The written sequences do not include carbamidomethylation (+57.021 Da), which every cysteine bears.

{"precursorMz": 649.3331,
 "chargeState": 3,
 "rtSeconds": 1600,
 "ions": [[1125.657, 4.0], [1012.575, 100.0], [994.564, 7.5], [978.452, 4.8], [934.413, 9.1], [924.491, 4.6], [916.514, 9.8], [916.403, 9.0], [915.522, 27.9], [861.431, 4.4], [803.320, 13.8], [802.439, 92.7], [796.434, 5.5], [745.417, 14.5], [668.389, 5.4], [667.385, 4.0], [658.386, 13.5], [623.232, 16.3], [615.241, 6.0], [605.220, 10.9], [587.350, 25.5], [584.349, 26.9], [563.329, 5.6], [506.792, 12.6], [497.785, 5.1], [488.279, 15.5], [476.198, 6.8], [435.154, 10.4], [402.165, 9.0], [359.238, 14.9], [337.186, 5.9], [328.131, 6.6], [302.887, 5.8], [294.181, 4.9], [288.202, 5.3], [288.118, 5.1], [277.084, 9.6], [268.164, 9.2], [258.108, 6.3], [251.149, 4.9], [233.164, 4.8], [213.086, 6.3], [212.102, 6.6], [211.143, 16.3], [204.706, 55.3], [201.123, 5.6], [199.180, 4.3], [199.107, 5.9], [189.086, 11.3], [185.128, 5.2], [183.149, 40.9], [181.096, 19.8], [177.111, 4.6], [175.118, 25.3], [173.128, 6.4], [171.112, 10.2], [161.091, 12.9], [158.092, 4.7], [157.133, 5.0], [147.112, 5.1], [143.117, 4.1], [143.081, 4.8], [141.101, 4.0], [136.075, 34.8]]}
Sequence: TSSAEM(+15.99)PTIPLGSAVEAIR
Confidence: confident
Chemical formula: C82H140N22O30S; Explained intensity: 71%; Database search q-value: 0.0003; Protein match: MICOS complex subunit Mic60 (Immt, Q8CAQ8); Organism: Mus musculus
Interpreted peaks: internal-LG-CO = 143.12; internal-AI-CO = 157.13; y1-NH3 = 158.09; a2 = 161.09; internal-LG = 171.11; y1 = 175.12; internal-PT-H2O = 181.10; internal-IP-CO = 183.15; internal-AI = 185.13; b2 = 189.09; internal-PT = 199.11; internal-IP = 211.14; b3-H2O = 258.11; internal-PLG = 268.16; internal-EM(+15.99) = 277.08; internal-SAE = 288.12; y2 = 288.20; y5(2+) = 294.18; y3 = 359.24; internal-SAEM(+15.99) = 435.15; b5 = 476.20; y4 = 488.28; y10-H2O(2+) = 497.79; y10(2+) = 506.79; y11(2+) = 563.33; y5 = 587.35; b6-H2O = 605.22; b6 = 623.23; y6 = 658.39; y7 = 745.42; y8 = 802.44; b8-H2O = 803.32; y9 = 915.52; b9-H2O = 916.40; b9 = 934.41; y10-H2O = 994.56; y10 = 1012.58; y11 = 1125.66

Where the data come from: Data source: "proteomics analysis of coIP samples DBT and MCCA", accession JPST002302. Sample from Mus musculus. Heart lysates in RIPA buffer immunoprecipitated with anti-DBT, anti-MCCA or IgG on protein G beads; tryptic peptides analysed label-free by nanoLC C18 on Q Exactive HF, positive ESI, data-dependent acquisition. Sample conditions: treatment: anti-DBT antibody pull-down. For digestion, trypsin was used. Peptide fragmentation: HCD.